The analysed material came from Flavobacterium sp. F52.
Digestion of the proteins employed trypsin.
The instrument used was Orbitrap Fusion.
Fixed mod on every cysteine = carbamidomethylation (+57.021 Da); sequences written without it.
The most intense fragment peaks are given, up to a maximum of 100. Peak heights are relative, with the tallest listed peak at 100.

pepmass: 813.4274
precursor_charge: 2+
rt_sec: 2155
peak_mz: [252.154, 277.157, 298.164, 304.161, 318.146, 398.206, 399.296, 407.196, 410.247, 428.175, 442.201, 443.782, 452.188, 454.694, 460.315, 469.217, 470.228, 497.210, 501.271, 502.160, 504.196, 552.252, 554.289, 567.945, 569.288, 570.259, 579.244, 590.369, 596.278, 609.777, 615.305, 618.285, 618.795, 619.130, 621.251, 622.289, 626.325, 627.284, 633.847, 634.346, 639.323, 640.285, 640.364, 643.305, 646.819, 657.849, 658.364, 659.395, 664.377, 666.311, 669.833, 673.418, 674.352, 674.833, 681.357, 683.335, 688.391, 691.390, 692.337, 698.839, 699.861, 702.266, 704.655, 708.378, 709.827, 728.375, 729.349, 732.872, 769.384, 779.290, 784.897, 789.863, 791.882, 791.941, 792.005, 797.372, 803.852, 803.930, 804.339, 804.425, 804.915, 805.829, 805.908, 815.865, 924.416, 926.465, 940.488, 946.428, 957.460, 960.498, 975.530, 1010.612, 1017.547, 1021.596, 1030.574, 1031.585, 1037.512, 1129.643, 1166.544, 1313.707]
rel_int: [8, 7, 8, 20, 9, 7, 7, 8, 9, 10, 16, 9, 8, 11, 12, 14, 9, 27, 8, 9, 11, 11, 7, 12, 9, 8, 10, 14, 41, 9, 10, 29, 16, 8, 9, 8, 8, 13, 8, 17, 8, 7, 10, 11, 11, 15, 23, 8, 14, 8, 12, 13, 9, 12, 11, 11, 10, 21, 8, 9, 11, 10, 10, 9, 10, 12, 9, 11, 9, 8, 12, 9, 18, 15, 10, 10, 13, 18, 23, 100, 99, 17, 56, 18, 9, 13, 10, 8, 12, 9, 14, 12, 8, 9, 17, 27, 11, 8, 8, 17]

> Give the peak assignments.
| m/z | ion |
|---|---|
| 460.315 | y4+ |
| 469.217 | a5+ |
| 497.210 | b5+ |
| 579.244 | b6-NH3+ |
| 596.278 | b6+ |
| 618.285 | b12-H2O++ |
| 627.284 | b12++ |
| 633.847 | y11++ |
| 674.833 | b13-H2O++ |
| 804.425 | precursor-H2O++ |
| 804.915 | precursor-NH3++ |
| 924.416 | b9+ |
| 1030.574 | y9+ |
| 1037.512 | b10+ |
| 1129.643 | y10+ |
| 1166.544 | b11+ |

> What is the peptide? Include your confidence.
GTSNHVAEQLESLIK 99%

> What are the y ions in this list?
y4, y9, y10 and y11.

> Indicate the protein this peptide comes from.
DUF4177 domain-containing protein (BB050_02722, A0AAC9D3J4, Flavobacterium anhuiense), residues 17 to 31.

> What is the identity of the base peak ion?
m/z 804.425 is due to precursor-H2O++, that is, the whole peptide after loss of water.

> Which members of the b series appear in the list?
b5, b6, b9, b10, b11 and b12.